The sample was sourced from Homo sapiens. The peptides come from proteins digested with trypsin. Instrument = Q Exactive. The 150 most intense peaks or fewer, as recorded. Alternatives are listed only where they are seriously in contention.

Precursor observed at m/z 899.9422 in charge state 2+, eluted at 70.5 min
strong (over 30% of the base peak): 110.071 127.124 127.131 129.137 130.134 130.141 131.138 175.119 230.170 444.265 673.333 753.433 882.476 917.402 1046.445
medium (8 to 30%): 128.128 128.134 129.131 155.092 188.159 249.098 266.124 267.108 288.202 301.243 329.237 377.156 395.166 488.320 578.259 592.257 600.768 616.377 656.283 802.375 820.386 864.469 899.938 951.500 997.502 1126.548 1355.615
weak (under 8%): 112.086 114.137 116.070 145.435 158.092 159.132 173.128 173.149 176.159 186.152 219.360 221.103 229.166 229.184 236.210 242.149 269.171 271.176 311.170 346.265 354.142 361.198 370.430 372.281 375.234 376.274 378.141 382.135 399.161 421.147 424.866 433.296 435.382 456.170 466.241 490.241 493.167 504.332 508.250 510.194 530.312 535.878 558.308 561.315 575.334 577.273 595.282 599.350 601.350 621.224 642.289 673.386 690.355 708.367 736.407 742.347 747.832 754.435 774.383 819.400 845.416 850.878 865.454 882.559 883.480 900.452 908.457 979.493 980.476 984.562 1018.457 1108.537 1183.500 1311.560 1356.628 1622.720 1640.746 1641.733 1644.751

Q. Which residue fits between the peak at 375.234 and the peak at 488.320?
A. The two peaks differ by 113.086; this matches leucine or isoleucine (L/I), residue mass 113.084.

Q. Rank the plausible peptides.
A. [TMT6plex]-VDNDEN[Deamidated]EHQLSLR (prob. 0.99)

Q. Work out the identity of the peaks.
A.
immonium H 110.071
immonium R-NH3 112.086
reporter 127.124
reporter 127.131
reporter 128.128
reporter 128.134
reporter 129.131
reporter 129.137
reporter 130.134
reporter 130.141
reporter 131.138
y1-NH3 158.092
y1 175.119
whole tag 230.170
int. QL 242.149
int. EH-H2O 249.098
int. HQ 266.124
int. EH 267.108
y2-NH3 271.176
y2 288.202
a1 301.243
b1 329.237
y3 375.234
int. EHQ-H2O 377.156
int. N[Deamidated]EH 382.135
int. EHQ 395.166
b2 444.265
int. HQLS 466.241
y4 488.320
int. EHQL 508.250
int. N[Deamidated]EHQ 510.194
a3 530.312
b3 558.308
b8++ 592.257
y5-NH3 599.350
y5 616.377
b9++ 656.283
b4 673.333
y6-NH3 736.407
b11-NH3++ 747.832
y6 753.433
y6 iso1 754.435
a5 774.383
b5 802.375
y7-H2O 864.469
y7-NH3 865.454
y7 882.476
y7 iso1 883.480
precursor++ 899.938
b6 917.402
y8-H2O 979.493
y8-NH3 980.476
y8 997.502
b7 1046.445
y9-H2O 1108.537
y9 1126.548
b8 1183.500
b9 1311.560
y11 1355.615
y11 iso1 1356.628

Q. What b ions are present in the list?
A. b1, b2, b3, b4, b5, b6, b7, b8 and b9.